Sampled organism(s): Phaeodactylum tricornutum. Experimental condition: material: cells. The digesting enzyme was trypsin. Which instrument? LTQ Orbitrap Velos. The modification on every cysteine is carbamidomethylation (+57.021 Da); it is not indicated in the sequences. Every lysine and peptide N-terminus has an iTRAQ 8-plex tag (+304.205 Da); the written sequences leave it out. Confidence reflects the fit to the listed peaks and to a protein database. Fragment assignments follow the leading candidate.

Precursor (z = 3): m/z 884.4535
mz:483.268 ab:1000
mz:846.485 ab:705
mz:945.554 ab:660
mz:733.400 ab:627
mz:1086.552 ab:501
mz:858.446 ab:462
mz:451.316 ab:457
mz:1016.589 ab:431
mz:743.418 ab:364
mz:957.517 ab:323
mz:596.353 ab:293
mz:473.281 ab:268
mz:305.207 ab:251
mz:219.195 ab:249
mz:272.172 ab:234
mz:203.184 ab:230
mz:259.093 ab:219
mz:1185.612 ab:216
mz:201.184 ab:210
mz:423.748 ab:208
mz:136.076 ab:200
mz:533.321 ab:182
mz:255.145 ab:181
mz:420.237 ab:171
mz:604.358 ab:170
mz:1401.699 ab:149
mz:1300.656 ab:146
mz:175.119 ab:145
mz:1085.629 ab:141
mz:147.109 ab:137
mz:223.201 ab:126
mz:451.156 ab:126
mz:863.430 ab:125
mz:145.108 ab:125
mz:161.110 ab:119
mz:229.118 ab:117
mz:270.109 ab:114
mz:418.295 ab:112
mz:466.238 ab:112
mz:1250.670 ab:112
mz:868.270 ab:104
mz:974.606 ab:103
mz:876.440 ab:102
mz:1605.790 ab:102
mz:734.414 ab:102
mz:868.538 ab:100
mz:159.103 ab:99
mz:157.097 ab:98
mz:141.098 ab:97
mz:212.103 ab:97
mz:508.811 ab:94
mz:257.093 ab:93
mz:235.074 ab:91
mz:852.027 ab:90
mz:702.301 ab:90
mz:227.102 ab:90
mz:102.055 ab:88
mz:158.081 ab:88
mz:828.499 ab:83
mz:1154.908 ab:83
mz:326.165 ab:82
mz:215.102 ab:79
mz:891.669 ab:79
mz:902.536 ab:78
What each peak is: y1 +R at 175.119, y2 +P at 272.172, y4 +PN at 483.268, y5 +I at 596.353, y6 +F at 743.418, y7 +N(deam) at 858.446, y8 +V at 957.517, y9 +E at 1086.552, y10 +V at 1185.612, y11 +D at 1300.656, y12 +T at 1401.699, b1 +D at 420.237, b2 +I at 533.321, b3 +A at 604.358, b4 +E at 733.400, b5 +L at 846.485, b6 +V at 945.554, b7 +A at 1016.589, b9 +SM(ox) at 1250.670, y2-17 at 255.145, y4-17 at 466.238, b8-18 at 1085.629, internal PN at 212.103, internal DV at 215.102, internal VE at 229.118, internal SM(ox) at 235.074, imm E at 102.055
Sequence: DIAELVASM(ox)TDVEVN(deam)FIPNPR
Estimated confidence: very strong
Also possible: none
Precursor error: -3.0 ppm; Cleavages seen: 18 of 20; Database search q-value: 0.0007; Protein match: NAD-dependent epimerase/dehydratase domain-containing protein (PTTT1_LOCUS6303, A0A8J9S0J9); Observed mass: 2650.339 Da